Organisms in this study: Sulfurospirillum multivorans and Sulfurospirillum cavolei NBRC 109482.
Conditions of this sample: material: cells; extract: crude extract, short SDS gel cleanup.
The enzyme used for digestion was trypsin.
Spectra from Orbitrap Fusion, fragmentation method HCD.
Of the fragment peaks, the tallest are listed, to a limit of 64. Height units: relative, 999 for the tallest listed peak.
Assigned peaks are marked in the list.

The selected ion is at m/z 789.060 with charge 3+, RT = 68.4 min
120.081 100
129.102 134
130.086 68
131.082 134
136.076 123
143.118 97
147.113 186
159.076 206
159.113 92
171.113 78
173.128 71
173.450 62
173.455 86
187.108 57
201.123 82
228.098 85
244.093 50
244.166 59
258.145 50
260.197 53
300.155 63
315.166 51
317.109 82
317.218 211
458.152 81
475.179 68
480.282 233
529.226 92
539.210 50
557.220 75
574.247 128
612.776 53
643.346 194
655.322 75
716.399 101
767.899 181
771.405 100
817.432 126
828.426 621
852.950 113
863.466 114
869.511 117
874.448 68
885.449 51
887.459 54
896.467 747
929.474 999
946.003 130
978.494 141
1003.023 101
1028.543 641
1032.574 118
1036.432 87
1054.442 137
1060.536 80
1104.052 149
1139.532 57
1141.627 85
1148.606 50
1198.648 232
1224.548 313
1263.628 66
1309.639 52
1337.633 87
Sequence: no confident match